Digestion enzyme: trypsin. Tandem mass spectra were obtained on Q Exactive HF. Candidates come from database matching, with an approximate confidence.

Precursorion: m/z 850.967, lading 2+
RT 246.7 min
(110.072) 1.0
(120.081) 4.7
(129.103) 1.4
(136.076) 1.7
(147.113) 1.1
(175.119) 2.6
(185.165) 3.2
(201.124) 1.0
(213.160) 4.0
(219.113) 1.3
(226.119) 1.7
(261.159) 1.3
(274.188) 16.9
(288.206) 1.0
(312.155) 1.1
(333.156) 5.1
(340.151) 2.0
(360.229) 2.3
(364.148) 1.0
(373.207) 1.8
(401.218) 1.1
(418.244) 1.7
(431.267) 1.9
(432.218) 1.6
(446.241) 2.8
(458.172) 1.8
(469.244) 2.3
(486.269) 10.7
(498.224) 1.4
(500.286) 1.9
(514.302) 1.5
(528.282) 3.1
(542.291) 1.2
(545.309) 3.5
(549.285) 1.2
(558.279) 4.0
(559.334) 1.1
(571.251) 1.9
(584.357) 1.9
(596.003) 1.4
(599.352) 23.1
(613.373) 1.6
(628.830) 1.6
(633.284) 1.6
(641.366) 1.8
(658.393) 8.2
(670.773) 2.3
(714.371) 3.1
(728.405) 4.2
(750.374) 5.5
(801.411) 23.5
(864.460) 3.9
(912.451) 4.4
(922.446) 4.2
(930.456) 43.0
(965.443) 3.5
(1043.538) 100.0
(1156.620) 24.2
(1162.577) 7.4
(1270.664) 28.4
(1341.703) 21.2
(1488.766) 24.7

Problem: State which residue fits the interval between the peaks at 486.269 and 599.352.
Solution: Gap of 113.083 observed, consistent with residue mass 113.084 for leucine or isoleucine (L/I).

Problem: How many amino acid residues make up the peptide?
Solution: 15 residues in total.

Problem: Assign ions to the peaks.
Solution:
* 175.12 = y1
* 274.19 = y2
* 486.27 = y4
* 599.35 = y5
* 801.41 = y7
* 930.46 = y8
* 1043.54 = y9
* 1156.62 = y10
* 1270.66 = y11
* 1341.70 = y12
* 1488.77 = y13
* 213.16 = b2
* 360.23 = b3
* 431.27 = b4
* 545.31 = b5
* 658.39 = b6
* 469.24 = y4-NH3
* 912.45 = y8-H2O
* 528.28 = b5-NH3
* 641.37 = b6-NH3
* 185.17 = a2
* 219.11 = int FA
* 261.16 = int IF
* 312.16 = int PDV
* 333.16 = int FAN
* 446.24 = int IFAN
* 120.08 = imm(F)

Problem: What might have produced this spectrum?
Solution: VIFANIIESDIPDVR
Match probability: 0.99
Could also be: -